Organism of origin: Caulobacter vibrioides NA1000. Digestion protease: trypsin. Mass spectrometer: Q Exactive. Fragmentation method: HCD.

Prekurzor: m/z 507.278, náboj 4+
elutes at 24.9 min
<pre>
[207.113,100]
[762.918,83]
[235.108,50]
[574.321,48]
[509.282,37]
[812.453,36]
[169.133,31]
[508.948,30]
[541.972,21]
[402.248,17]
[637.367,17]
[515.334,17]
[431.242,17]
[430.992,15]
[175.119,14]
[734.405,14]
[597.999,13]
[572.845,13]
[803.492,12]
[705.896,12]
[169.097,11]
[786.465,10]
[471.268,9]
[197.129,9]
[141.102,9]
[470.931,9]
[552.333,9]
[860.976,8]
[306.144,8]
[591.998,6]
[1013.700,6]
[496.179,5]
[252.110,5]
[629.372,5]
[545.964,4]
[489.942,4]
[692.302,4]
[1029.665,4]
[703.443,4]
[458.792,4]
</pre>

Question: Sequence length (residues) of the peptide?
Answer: It has 18 residues.

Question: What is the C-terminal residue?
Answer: Residue: arginine (R).

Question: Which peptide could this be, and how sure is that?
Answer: AYAPVGGHEDLLPYLVRR [99%]

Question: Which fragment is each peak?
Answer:
- AP-CO internal, 141.102
- AP internal, 169.097
- PV-CO internal, 169.133
- y1, 175.119
- PV internal, 197.129
- a2, 207.113
- b2, 235.108
- GGH internal, 252.110
- b3, 306.144
- y6²⁺, 402.248
- y15⁴⁺, 430.992
- y15⁴⁺ 13C, 431.242
- y7²⁺, 458.792
- y11³⁺, 470.931
- y11³⁺ 13C, 471.268
- y12³⁺, 489.942
- y13³⁺, 508.948
- y13³⁺ 13C, 509.282
- y8²⁺, 515.334
- y14³⁺, 541.972
- y9²⁺, 572.845
- y15³⁺, 574.321
- y16³⁺, 597.999
- PYLVR internal, 629.372
- y10²⁺, 637.367
- y11²⁺, 705.896
- y12²⁺, 734.405
- y13²⁺, 762.918
- y6-NH3, 786.465
- y6, 803.492
- y14²⁺, 812.453
- y15²⁺, 860.976
- y8, 1029.665